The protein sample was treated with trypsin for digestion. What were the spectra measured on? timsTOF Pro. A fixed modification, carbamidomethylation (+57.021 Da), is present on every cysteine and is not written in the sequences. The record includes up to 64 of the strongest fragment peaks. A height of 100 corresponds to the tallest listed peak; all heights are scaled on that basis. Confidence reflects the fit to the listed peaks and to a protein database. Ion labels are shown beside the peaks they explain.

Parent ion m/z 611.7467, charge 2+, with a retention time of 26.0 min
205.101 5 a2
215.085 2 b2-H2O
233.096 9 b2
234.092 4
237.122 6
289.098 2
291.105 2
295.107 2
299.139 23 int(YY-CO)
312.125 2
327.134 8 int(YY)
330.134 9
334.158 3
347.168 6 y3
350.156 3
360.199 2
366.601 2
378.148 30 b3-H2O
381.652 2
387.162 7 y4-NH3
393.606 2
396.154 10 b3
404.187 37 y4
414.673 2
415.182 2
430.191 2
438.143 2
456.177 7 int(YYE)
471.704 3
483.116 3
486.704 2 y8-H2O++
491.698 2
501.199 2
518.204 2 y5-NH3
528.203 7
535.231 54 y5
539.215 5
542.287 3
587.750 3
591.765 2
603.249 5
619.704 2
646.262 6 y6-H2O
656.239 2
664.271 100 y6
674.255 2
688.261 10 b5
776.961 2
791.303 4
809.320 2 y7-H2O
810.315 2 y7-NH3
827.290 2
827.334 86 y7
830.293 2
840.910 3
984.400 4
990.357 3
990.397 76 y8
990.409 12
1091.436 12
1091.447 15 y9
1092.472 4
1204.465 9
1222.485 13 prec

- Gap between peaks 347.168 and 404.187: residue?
  The gap amounts to 57.019; the matching residue is glycine (G) at residue mass 57.021.

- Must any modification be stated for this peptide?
  Negative.

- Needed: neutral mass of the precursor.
  1221.479 Da, obtained as 2 × (m/z − 1.00728).

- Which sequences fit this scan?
  MTYYEMGGDR (0.99)

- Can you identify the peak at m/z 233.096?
  The peak at m/z 233.096 comes from b2, that is, the first 2 residues (MT), charge 1+.

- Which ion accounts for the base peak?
  The signal at m/z 664.271 corresponds to y6, namely the last 6 residues (EMGGDR), charge 1+.

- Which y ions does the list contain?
  y3, y4, y5, y6, y7, y8 and y9.